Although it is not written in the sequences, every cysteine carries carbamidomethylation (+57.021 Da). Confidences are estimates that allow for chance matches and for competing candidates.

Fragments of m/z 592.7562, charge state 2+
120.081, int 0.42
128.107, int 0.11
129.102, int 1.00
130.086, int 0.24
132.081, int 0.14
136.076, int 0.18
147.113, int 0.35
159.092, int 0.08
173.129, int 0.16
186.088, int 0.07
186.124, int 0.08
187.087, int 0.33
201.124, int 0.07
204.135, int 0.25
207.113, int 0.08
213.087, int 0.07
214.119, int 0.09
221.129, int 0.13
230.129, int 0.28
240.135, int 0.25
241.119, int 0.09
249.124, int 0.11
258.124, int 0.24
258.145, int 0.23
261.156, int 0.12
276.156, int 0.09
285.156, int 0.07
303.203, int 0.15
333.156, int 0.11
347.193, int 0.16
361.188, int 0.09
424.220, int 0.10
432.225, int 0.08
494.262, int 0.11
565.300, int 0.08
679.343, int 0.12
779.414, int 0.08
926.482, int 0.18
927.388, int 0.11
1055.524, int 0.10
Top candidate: AWMQDEYNK [confident]
Chemical formula: C52H73N13O17S | Theoretical neutral mass: 1183.4968 Da | Matched intensity: 40% | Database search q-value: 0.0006 | Protein: Glutamate dehydrogenase (gluD, D5RE87) | Protein's organism: Fusobacterium nucleatum | Observed mass: 1183.498 Da | Order not shown by the fragments: A1-W2, M3-E6
Explained peaks:
120.081, int 0.42 <?>
128.107, int 0.11 <?>
129.102, int 1.00 <y1-H2O>
130.086, int 0.24 <y1-NH3>
132.081, int 0.14 <?>
136.076, int 0.18 <imm. Y>
147.113, int 0.35 <y1>
159.092, int 0.08 <imm. W>
173.129, int 0.16 <?>
186.088, int 0.07 <?>
186.124, int 0.08 <?>
187.087, int 0.33 <?>
201.124, int 0.07 <?>
204.135, int 0.25 <?>
207.113, int 0.08 <?>
213.087, int 0.07 <?>
214.119, int 0.09 <?>
221.129, int 0.13 <?>
230.129, int 0.28 <a2>
240.135, int 0.25 <?>
241.119, int 0.09 <?>
249.124, int 0.11 <?>
258.124, int 0.24 <b2>
258.145, int 0.23 <?>
261.156, int 0.12 <y2>
276.156, int 0.09 <?>
285.156, int 0.07 <?>
303.203, int 0.15 <?>
333.156, int 0.11 <?>
347.193, int 0.16 <?>
361.188, int 0.09 <?>
424.220, int 0.10 <y3>
432.225, int 0.08 <?>
494.262, int 0.11 <?>
565.300, int 0.08 <?>
679.343, int 0.12 <?>
779.414, int 0.08 <?>
926.482, int 0.18 <?>
927.388, int 0.11 <y7>
1055.524, int 0.10 <?>

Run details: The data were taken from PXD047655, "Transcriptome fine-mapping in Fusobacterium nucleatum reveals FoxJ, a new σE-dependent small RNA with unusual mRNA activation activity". Material from Fusobacterium nucleatum subsp. nucleatum ATCC 23726 was analysed. Sample conditions: strain: ATCC 23726; material: cells; genome: NZ_CP028109.1. The digestion used trypsin. Fragmentation by HCD; spectra measured on Orbitrap Fusion.